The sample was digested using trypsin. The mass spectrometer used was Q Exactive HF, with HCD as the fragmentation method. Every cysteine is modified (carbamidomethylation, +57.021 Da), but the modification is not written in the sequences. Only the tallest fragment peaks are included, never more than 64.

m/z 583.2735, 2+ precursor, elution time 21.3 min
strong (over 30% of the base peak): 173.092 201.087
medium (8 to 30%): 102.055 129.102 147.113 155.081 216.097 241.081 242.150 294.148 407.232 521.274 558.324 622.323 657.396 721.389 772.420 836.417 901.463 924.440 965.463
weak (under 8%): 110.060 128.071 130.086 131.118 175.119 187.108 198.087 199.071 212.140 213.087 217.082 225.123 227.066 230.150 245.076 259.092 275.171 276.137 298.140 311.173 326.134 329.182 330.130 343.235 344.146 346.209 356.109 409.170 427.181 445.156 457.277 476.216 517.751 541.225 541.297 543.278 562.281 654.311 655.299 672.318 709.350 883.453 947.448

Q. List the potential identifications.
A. AEEDVTNIM(+15.99)K
Reliability: 99%

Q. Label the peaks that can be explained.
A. E immonium 102.06; y1-H2O 129.10; y1-NH3 130.09; y1 147.11; a2 173.09; int TN-H2O 198.09; b2 201.09; int TN 216.10; int ED-CO 217.08; int ED-H2O 227.07; y2-CH4SO 230.15; int EE-H2O 241.08; int ED 245.08; int EE 259.09; y2-H2O 276.14; y2 294.15; int TNI-H2O 311.17; int EDV-H2O 326.13; int TNI 329.18; b3 330.13; y3-CH4SO 343.24; int EDV 344.15; y3 407.23; b4 445.16; y4-CH4SO 457.28; int TNIM(+15.99) 476.22; y4 521.27; y5-CH4SO 558.32; y5 622.32; y6-CH4SO 657.40; y6 721.39; y7-CH4SO 772.42; y7 836.42; y8-CH4SO 901.46; y8-H2O 947.45; y8 965.46

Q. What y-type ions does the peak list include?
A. y1, y2, y3, y4, y5, y6, y7 and y8.